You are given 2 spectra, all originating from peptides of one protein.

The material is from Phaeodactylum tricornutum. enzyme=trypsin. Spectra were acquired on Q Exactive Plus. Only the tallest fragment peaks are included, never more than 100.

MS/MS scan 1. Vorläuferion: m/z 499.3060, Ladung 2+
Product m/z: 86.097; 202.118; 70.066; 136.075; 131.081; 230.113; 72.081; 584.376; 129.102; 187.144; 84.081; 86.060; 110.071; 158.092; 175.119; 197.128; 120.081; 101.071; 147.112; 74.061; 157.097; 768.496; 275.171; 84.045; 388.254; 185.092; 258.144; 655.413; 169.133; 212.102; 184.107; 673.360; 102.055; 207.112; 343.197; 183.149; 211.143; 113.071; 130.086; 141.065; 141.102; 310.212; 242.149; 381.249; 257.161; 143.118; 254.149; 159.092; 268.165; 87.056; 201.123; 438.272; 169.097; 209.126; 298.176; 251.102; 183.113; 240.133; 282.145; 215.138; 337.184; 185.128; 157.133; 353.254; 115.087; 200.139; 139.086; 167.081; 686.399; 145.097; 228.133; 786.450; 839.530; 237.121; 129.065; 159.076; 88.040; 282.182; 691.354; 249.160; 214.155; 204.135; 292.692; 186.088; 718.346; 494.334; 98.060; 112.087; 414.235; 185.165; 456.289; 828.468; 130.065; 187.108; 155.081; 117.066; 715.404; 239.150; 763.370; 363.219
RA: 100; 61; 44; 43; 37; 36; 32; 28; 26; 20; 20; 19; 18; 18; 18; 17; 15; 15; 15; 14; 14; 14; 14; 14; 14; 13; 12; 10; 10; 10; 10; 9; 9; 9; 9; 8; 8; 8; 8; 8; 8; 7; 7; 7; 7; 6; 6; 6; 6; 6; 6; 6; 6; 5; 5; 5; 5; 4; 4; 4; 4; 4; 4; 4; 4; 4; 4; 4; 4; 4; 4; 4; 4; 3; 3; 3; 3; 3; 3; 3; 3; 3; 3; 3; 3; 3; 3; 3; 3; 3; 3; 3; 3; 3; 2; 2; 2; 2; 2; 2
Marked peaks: 86.097 [imm. L/I], 202.118 [a2+], 70.066 [imm. P], 131.081 [a1+], 230.113 [b2+], 72.081 [imm. V], 584.376 [y5+], 129.102 [y1-H2O+], 84.081 [imm. K-NH3], 197.128 [int(PV)], 101.071 [imm. Q], 147.112 [y1+], 74.061 [imm. T], 768.496 [y7+], 275.171 [y2+], 84.045 [imm. Q-NH3], 388.254 [y3+], 258.144 [y2-NH3+], 655.413 [y6+], 169.133 [int(PV-CO)], 212.102 [b2-H2O+], 343.197 [b3+], 130.086 [y1-NH3+], 141.102 [int(AP-CO)], 310.212 [int(PVI)], 242.149 [int(IQ)], 381.249 [int(LAPV)], 257.161 [y2-H2O+], 268.165 [int(APV)], 438.272 [int(PVIQ)], 169.097 [int(AP)], 185.128 [int(AL)], 157.133 [int(AL-CO)], 839.530 [y8+], 159.076 [b1+], 282.182 [int(LAP)], 214.155 [int(IQ-CO)], 292.692 [y5++], 414.235 [b4+]
Sequence: [Carbamidomethyl]-TALAPVIQK
Estimated probability: 85%
Lower-ranked matches: none in contention

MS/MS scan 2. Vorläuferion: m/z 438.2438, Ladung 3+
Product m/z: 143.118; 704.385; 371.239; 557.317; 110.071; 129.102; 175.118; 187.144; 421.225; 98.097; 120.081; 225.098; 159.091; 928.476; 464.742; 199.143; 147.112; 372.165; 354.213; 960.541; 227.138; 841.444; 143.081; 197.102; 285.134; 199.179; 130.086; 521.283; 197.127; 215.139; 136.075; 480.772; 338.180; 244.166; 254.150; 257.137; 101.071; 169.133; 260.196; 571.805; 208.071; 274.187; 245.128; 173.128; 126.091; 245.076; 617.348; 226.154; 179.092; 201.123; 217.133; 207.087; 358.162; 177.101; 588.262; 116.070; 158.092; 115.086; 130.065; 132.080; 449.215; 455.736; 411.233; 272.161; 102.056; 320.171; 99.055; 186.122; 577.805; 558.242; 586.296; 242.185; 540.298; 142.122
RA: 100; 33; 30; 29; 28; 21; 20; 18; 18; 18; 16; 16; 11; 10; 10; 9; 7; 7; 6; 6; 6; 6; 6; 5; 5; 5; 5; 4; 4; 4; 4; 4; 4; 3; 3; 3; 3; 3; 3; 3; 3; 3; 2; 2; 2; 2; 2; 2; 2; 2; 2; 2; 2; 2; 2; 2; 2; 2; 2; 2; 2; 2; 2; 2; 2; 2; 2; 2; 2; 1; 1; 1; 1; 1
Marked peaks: 143.118 [a1+], 704.385 [y5+], 371.239 [y3+], 557.317 [y4+], 110.071 [imm. H], 175.118 [y1+], 187.144 [int(TL-CO)], 421.225 [y6++], 120.081 [imm. F], 225.098 [int(SH)], 159.091 [imm. W], 928.476 [y7+], 464.742 [y7++], 372.165 [int(SHF)], 354.213 [y3-NH3+], 841.444 [y6+], 197.102 [int(SH-CO)], 285.134 [int(HF)], 521.283 [y8++], 197.127 [int(PV)], 215.139 [int(TL)], 338.180 [int(LSH)], 244.166 [a2+], 254.150 [b2-H2O+], 257.137 [int(HF-CO)], 169.133 [int(PV-CO)], 571.805 [y9++], 274.187 [y2+], 173.128 [int(LS-CO)], 201.123 [int(LS)], 207.087 [int(SH-H2O)], 158.092 [y1-NH3+], 455.736 [y7-H2O++], 272.161 [b2+], 320.171 [int(LSH-H2O)], 186.122 [y3++], 558.242 [int(SHFW)]
Sequence: [Carbamidomethyl]-LTLSHFWPVR
Estimated probability: 90%
Lower-ranked matches: none in contention

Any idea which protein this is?
H(+)-transporting two-sector ATPase (PTTT1_LOCUS9686, A0A8J9X105).

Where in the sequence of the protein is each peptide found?
LTLSHFWPVR (90-99), TALAPVIQK (463-471).

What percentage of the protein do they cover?
The peptides cover 19 of the 509 residues, i.e. 4%.